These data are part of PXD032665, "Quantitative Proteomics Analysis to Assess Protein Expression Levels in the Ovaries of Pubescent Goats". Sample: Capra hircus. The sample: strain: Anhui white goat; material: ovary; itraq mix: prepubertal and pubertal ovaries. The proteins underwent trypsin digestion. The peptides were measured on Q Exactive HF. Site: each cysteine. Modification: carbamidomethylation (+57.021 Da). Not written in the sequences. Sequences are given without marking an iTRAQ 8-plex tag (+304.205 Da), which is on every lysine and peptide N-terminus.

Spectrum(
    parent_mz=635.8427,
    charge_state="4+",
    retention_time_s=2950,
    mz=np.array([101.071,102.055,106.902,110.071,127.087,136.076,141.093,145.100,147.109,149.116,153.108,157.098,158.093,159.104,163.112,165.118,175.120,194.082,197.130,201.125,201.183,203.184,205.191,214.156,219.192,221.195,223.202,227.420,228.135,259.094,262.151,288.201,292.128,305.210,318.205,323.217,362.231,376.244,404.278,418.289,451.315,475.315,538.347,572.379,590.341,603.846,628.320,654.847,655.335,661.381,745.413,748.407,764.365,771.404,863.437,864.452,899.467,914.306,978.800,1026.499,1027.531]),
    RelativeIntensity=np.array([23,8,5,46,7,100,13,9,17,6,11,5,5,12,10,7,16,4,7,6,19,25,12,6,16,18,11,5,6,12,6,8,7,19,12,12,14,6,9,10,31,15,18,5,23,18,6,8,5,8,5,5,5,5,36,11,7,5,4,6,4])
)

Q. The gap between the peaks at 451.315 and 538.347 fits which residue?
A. The peaks are 87.032 apart, matching serine (S) with residue mass 87.032.

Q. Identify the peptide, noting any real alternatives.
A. {"GIDASDYQTVQIFYPSK": "secure, 99%"}

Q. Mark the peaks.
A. y1 451.32, y2 538.35, y3++ 318.21, b1 362.23, b2 475.32, b3 590.34, b4 661.38, b5 748.41, b6 863.44, b7 1026.50, imm. Q 101.07, imm. Y 136.08, cleaved tag 305.21

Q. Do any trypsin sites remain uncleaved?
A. No missed cleavages.

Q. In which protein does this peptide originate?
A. Prolyl endopeptidase (PREP, A0A452F9B9), residues 446 to 462 (other genes whose proteins hold it: 2).

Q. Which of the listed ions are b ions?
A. b1, b2, b3, b4, b5, b6 and b7.

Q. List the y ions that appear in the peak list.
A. y1, y2 and y3.